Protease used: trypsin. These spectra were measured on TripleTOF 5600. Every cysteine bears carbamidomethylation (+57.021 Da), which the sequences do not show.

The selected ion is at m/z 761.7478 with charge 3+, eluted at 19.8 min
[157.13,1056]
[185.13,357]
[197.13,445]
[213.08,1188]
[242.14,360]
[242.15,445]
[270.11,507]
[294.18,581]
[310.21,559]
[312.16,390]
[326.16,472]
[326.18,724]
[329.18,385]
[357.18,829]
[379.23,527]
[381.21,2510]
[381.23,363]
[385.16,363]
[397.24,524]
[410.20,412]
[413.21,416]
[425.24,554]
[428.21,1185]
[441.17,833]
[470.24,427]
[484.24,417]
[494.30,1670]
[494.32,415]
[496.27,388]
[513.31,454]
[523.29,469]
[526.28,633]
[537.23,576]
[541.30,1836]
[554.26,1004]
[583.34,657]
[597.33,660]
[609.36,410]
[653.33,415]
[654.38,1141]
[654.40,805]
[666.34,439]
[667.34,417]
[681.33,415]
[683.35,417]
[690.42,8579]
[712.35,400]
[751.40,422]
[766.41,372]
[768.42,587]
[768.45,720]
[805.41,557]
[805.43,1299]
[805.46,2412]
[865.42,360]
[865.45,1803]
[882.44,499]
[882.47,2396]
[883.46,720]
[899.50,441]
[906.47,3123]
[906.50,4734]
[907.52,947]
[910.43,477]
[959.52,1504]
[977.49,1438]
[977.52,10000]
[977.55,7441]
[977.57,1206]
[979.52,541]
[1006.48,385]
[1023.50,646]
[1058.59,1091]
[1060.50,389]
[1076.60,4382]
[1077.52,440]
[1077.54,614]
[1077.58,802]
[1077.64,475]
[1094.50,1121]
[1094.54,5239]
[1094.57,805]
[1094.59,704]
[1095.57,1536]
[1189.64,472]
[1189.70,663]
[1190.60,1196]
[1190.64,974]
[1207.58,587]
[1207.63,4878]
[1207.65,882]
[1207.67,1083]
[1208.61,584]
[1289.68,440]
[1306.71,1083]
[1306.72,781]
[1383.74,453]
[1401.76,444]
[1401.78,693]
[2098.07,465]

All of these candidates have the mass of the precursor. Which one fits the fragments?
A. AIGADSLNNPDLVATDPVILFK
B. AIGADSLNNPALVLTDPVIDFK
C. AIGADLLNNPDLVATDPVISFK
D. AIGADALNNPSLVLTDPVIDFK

Answer: C
Series b and y, matched ions: 5 for A, 4 for B, 21 for C and 4 for D.

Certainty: almost certain, 99%
Interpreted peaks: 977.52 y9; 690.42 y6; 1094.54 b11; 1207.63 b12; 906.50 y8; 1076.60 y10; 381.21 y3; 805.46 y7; 882.47 b9; 541.30 b6; 865.45 b9-NH3; 494.30 y4; 959.52 y9-H2O; 1190.60 b12-NH3; 213.08 int(PD); 428.21 b5; 654.38 b7; 1058.59 y10-H2O; 1306.71 b13; 157.13 a2; 441.17 int(NNPD); 357.18 int(IGAD); 1189.70 y11; 597.33 int(PDLVAT); 768.42 b8; 294.18 y2; 310.21 int(PVI); 425.24 int(PDLV); 979.52 b10; 1189.64 b12-H2O; 523.29 b6-H2O; 1383.74 y13-H2O; 197.13 int(PV); 242.15 b3; 1401.76 y13; 1077.52 b11-NH3; 1289.68 b13-NH3; 751.40 b8-NH3; 410.20 b5-H2O; 312.16 int(DPV); 185.13 b2